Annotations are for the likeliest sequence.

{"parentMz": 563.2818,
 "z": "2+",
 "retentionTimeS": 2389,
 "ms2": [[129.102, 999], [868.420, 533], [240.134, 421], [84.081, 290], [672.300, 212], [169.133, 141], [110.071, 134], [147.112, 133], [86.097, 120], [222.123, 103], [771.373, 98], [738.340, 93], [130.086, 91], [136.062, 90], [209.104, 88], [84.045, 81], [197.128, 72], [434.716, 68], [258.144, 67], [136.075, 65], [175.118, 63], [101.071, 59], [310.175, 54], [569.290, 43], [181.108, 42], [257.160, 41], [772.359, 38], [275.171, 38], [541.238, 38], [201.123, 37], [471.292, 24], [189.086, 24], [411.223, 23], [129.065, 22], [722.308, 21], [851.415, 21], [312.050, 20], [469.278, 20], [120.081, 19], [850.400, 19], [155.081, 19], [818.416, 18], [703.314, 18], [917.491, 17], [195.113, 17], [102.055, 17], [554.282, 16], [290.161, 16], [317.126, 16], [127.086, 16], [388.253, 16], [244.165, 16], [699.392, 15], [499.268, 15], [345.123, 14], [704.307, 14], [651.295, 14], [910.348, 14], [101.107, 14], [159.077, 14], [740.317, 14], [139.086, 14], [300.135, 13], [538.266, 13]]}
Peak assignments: 84.045 = Imm-E-H2O, 84.081 = Imm-K-NH3, 101.107 = Imm-K, 102.055 = a1, 129.102 = y1-H2O, 130.086 = y1-NH3, 136.075 = Imm-Y, 147.112 = y1, 240.134 = b2-H2O, 258.144 = b2, 300.135 = internal PVC, 310.175 = y2, 411.223 = y3, 434.716 = y8²⁺, 554.282 = parent-H2O²⁺, 569.290 = y5, 672.300 = y6, 771.373 = y7, 868.420 = y8
Top candidate: EKPVCGTTYK [0.99]
Modified residues: none
Error: -4.0 ppm
Intensity explained: 66%
Cleavages seen: 7 of 9
Neutral mass: 1124.549 Da
Residues the ladder does not order: E1-K2, G6-T7

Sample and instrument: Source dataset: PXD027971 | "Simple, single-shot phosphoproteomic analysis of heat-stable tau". The study's record names Macaca mulatta and Rattus norvegicus. Conditions of this sample: material: dorsolateral prefrontal cortex; time: 25.3 years of age; age group: aged; extract: heat-stable fraction, total lysate (unenriched). Proteins were cut into peptides with trypsin. Mass spectrometer used: Q Exactive.